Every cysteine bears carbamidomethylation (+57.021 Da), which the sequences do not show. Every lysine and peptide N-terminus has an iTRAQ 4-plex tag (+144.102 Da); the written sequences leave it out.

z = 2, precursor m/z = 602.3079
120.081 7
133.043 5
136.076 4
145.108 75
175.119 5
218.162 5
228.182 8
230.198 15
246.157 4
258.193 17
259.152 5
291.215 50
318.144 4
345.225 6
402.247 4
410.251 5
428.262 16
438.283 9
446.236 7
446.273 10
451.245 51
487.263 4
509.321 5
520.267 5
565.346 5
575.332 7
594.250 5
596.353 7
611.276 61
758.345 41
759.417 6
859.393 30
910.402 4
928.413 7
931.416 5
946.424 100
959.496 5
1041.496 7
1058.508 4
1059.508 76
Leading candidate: ISTFCCK
Chance of being right: 99%
Modifications: only the fixed ones
Formula: C46[13C]6H86N12[15N]2O14S2
Mass error: -1.6 ppm
Stretches of unproven order: none
Fragment assignments:
mz,ion
946.424,y6
145.108,cleaved tag
611.276,y3
451.245,y2
291.215,y1
758.345,y4
859.393,y5
258.193,b1
428.262,b3-H2O
230.198,a1
446.273,b3
928.413,y6-H2O
120.081,F immonium
575.332,b4-H2O
345.225,b2
594.250,y3-NH3
133.043,C(cam) immonium

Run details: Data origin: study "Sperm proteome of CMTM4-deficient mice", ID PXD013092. Sample: Mus musculus. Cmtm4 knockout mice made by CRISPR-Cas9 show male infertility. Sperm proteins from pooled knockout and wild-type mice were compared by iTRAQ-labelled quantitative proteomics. Sample conditions: material: sperm; itraq mix: Cmtm4 knockout and wild type. Digested with trypsin. For these measurements the instrument was Q Exactive.